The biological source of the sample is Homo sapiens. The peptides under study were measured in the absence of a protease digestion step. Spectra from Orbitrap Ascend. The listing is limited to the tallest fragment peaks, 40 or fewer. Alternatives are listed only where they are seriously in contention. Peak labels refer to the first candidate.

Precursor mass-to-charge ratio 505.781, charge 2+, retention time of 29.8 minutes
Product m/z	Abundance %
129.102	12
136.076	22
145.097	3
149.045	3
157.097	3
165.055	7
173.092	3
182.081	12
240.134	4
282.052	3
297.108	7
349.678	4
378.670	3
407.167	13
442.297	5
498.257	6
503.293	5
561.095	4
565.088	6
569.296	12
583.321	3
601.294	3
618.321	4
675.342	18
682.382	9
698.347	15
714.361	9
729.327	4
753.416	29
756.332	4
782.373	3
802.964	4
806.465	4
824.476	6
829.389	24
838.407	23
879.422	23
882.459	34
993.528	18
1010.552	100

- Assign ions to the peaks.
  1010.55 (prec+); 882.46 (y7+); 753.42 (y6+); 569.30 (y4+); 682.38 (y5+); 498.26 (y3+); 240.13 (b2-H2O+); 806.47 (b7+)

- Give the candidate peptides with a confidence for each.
  KEALAHRW
Reliability: confident, 99%
Further peaks fit a co-eluting peptide: MPKGTQADY [z=2] - 182.08 (y1+); 297.11 (y2+); 714.36 (b7+); 782.37 (y7+); 829.39 (b8+); 879.42 (y8+)